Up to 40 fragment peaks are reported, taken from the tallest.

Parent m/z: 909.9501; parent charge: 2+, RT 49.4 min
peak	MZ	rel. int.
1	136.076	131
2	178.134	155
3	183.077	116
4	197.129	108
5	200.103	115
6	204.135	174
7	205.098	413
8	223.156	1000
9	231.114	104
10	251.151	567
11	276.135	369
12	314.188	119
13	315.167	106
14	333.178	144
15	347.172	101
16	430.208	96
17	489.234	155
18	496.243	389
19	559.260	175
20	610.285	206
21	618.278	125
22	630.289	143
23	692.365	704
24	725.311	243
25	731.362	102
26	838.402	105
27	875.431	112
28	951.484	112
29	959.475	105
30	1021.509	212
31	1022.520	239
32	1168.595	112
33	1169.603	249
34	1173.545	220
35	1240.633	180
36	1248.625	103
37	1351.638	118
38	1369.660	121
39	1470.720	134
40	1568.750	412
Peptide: HIPLYEDLLN(deam)NYDAK
Match confidence: good, 85%
Lower-ranked matches: HIPLYEDLLNN(deam)YDAK (speculative, 15%)
The doubt is over which residue is modified.
PTMs: deamidation on N10
Chemical formula: C83H123N19O27
Share of listed intensity explained: 42%
Cleavages seen: 7 of 14
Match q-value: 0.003
Protein match: adenosine kinase (FUG_LOCUS245057, A0A4U9ETQ3)
Taxon: Gibberella zeae
Precursor neutral mass: 1817.886 Da
Matched peaks (best match): imm. Y at 136.08; a2 at 223.16; b2 at 251.15; y3-H2O at 315.17; y3 at 333.18; y4 at 496.24; y5 at 610.29; int PLYED at 618.28; y6 at 725.31; int PLYEDL at 731.36; y7 at 838.40; y8 at 951.48; y13 at 1568.75

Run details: This one is from Fusarium graminearum. Experimental condition: extract: stress granule-enriched fraction. Digestion protease: trypsin. Acquisition was done on Q Exactive.